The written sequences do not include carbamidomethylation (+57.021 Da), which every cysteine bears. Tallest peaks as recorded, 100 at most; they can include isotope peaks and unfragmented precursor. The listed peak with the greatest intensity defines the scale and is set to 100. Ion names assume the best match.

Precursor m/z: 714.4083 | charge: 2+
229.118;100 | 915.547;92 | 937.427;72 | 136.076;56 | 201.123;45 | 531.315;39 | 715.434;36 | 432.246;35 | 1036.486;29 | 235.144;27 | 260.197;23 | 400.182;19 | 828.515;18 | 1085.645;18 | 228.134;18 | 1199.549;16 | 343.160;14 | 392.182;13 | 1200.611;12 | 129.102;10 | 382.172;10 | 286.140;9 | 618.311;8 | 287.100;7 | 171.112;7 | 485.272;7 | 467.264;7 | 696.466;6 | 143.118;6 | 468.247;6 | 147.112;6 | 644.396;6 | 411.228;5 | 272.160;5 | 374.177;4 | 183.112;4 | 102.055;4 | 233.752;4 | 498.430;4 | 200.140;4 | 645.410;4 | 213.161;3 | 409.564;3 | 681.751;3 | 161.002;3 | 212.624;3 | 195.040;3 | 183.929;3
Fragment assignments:
y1-H2O	129.102
y1	147.112
a3	200.140
b3	228.134
y2	260.197
int. SIA	272.160
int. GID	286.140
b4	343.160
b5-H2O	382.172
b5	400.182
y4	432.246
y5	531.315
y6	644.396
y8	828.515
y9	915.547
y11	1085.645
Peptide call: GGIDGLSIAIVGDLK, 99%
PTMs: none
Formula: C63H110N16O21
Theoretical neutral mass: 1426.8031 Da
Bond coverage: 10 of 14
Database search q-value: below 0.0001
Protein: Aspartate carbamoyltransferase (pyrB, A0A060HIK2)
Protein's organism: Nitrososphaera viennensis
Precursor neutral mass: 1426.802 Da
Residues whose order the peaks leave open: G1-I3, I8-A9, G12-D13

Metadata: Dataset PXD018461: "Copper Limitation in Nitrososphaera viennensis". This sample is of Nitrososphaera viennensis EN76 origin. Sample conditions: strain: EN76; material: cells; treatment: copper limitation (TETA chelator); time: 13 days; extract: TRIzol protein extract. Enzyme: trypsin. Mass spectrometer used: Q Exactive Plus. Multiply charged fragments may be listed at their singly charged m/z, since the data were charge-deconvoluted.